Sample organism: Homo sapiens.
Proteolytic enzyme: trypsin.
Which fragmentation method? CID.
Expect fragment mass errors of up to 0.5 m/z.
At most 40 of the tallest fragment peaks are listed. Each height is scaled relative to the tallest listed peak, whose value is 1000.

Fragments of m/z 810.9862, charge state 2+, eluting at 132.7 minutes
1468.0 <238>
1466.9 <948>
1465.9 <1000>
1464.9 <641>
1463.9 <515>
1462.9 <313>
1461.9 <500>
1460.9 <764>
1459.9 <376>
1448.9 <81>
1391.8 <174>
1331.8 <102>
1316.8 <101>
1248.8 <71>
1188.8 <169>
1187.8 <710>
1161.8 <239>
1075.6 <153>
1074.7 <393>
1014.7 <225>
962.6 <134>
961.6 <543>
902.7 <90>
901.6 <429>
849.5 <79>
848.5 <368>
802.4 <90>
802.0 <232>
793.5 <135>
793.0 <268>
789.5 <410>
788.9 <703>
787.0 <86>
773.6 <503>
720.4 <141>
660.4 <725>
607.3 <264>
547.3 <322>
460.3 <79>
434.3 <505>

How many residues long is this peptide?
Length: 11 residues.

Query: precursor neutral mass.
1619.958 Da, where the mass equals 2 times (m/z − 1.00728).

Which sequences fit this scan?
(+304.21)-ELLIQIFSTPR (confidence 99%)

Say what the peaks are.
b(3) 660.4
y(10) 1187.8
y(8) 961.6
b(1) 434.3
b(4) 773.6
b(5) 901.6
y(9) 1074.7
y(7) 848.5
b(2) 547.3
y(5) 607.3
b(7) 1161.8
prec-H2O²⁺ 802.0
b(6) 1014.7
y(10) iso1 1188.8
y(9) iso1 1075.6
y(6) 720.4
y(8) iso1 962.6
b(9)-H2O 1331.8
b(5) iso1 902.7
y(7) iso1 849.5
y(4) 460.3
b(8) 1248.8

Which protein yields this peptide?
Ribosome biogenesis protein BRX1 homolog (BRIX1, Q8TDN6), residues 183 to 193.

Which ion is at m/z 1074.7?
m/z 1074.7: y(9), the last 9 residues (LIQIFSTPR), charge 1+.